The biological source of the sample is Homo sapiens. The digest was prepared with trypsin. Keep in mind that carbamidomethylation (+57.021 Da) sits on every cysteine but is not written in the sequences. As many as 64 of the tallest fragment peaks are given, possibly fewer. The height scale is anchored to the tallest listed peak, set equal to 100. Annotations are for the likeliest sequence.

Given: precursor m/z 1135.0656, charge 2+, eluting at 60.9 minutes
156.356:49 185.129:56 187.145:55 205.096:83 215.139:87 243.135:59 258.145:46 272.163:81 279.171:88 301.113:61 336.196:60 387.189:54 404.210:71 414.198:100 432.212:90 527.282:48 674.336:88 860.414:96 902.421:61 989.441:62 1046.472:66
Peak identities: b5-H2O (414.198), b8 (860.414), b5 (432.212), b7 (674.336), y2 (279.171), internal-TL (215.139), internal-GF (205.096), internal-TLG (272.163), b9 (989.441), b17-NH3++ (902.421), b4-H2O (301.113), y3 (336.196), internal-LE (243.135), internal-AL (185.129), internal-TL-CO (187.145), internal-SDAL (387.189), b6-H2O (527.282), internal-SGL (258.145)
Match: SSSGLLEWESKSDALETLGFL
Confidence in the match: 90%
Molecular formula: C101H157N23O36
Theoretical neutral mass: 2268.1162 Da
Precursor error: +0.2 ppm
Matched intensity: 87%
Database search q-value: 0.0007
From protein: Heterogeneous nuclear ribonucleoprotein L (HNRNPL, P14866)
Location: 542-562
Measured neutral mass: 2268.117 Da
Cleavage: one end was not made by the enzyme
Stretches of unproven order: S1-L5, L6-E7, S10-L18, F20-L21